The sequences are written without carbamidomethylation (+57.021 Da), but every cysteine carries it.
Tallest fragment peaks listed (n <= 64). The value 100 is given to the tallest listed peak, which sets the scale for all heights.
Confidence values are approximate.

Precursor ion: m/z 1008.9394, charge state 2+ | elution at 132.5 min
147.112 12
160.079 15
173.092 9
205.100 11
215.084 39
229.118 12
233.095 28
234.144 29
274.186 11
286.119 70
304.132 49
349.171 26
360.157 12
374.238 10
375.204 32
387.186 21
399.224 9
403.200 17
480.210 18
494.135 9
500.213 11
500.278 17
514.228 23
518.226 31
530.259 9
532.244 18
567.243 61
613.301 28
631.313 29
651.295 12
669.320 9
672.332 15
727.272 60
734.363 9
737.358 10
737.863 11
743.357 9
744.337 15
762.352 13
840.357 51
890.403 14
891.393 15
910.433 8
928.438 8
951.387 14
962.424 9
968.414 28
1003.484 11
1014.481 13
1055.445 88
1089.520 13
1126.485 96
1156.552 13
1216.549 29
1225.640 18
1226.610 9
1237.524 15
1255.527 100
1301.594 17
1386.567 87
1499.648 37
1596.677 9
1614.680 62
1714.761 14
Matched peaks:
147.112  y1
234.144  y2
349.171  y3
480.210  y4
567.243  y5
727.272  y6
840.357  y7
968.414  y8
1055.445  y9
1126.485  y10
1255.527  y11
1386.567  y12
1499.648  y13
1614.680  y14
233.095  b2
304.132  b3
403.200  b4
518.226  b5
631.313  b6
762.352  b7
891.393  b8
962.424  b9
951.387  y8-NH3
1237.524  y11-H2O
1596.677  y14-H2O
215.084  b2-H2O
286.119  b3-H2O
500.213  b5-H2O
613.301  b6-H2O
744.337  b7-H2O
205.100  a2
375.204  a4
173.092  int. TA
229.118  int. DL
360.157  int. DLM
387.186  int. TAVD
399.224  int. AVDL
494.135  int. CSMD
Leading candidate: MTAVDLMEASQLCSMDSK
Assignment confidence: secure, 99%
Calculated mass: 2015.8672 Da; Precursor error: -1.5 ppm; Matched intensity: 78%; Bonds covered: 16 of 17; From protein: Origin recognition complex subunit 4 (ORC4, O43929); Protein positions: 297-314; Precursor neutral mass: 2015.864 Da

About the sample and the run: Organism of origin: Homo sapiens. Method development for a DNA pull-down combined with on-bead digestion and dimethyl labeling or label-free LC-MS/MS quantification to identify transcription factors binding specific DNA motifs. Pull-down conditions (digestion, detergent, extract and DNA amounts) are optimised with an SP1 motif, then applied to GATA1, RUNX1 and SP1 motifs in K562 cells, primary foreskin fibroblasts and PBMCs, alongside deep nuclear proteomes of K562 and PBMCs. Fragmentation method: HCD.